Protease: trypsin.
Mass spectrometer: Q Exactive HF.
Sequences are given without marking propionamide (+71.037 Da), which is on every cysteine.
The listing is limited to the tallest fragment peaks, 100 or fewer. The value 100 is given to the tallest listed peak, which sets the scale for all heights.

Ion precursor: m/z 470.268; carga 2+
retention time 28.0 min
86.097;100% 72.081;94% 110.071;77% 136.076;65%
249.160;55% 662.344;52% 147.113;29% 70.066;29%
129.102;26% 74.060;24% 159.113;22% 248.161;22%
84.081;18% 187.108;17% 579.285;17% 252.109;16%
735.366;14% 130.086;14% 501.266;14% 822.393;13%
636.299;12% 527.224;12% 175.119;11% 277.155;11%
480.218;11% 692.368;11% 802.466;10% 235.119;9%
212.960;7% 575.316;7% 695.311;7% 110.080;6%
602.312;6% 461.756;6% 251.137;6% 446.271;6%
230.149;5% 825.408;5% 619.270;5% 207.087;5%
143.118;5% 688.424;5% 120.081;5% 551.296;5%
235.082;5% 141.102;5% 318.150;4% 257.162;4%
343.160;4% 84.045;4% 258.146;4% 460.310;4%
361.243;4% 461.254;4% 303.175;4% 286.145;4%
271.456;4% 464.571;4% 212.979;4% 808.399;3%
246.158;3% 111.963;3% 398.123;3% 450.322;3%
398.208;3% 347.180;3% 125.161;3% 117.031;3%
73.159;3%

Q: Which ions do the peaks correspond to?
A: y1 +K (147.113) | y2 +T (248.161) | y3 +L (361.243) | y4 +V (460.310) | y6 +LD (688.424) | y7 +N (802.466) | b2 +HN (252.109) | b4 +LD (480.218) | b5 +V (579.285) | b6 +L (692.368) | y1-H2O (129.102) | y1-NH3 (130.086) | y2-H2O (230.149) | b2-NH3 (235.082) | b3-H2O (347.180) | a5 (551.296) | precursor-H2O^2+ (461.254) | precursor-NH3^2+ (461.756) | internal NLD (343.160) | imm. V (72.081) | imm. T (74.060) | imm. K-NH3 (84.081) | imm. L/I (86.097) | imm. H (110.071)

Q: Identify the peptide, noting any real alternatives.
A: HNLDVLTK
Confidence: 0.99
Likely interfering peptide: LYSESLAR/2 at m/z 469.75, with y1 (175.119) | b2 (277.155) | y4 (446.271) | y5 (575.316) | y6 (662.344) | y7 (825.408)